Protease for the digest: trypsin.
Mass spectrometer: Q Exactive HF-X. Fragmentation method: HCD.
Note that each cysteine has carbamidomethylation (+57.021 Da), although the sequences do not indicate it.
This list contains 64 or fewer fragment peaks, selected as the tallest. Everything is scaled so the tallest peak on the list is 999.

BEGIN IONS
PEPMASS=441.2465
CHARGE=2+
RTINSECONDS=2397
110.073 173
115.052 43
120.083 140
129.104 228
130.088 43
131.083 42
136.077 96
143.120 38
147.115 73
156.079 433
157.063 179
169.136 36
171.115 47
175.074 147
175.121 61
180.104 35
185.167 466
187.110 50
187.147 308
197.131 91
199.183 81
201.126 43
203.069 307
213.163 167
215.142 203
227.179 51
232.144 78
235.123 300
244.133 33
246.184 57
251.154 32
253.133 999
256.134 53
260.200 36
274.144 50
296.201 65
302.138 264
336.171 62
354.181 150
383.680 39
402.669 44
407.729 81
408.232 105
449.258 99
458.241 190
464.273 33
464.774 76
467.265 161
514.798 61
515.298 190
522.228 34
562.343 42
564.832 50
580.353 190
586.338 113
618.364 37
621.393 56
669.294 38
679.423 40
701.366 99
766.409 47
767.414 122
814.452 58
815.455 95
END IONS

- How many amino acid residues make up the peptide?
  It contains 8 residues.

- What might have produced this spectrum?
  SDVLLTPH, probability 99%

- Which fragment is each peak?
  110.073	immonium H
156.079	y1
175.074	a2
203.069	b2
235.123	y2-H2O
253.133	y2
274.144	a3
302.138	b3
336.171	y3-H2O
354.181	y3
449.258	y4-H2O
467.265	y4
562.343	y5-H2O
580.353	y5
679.423	y6

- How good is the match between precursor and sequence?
  Theory gives m/z 441.2400; the error is then +14.7 ppm.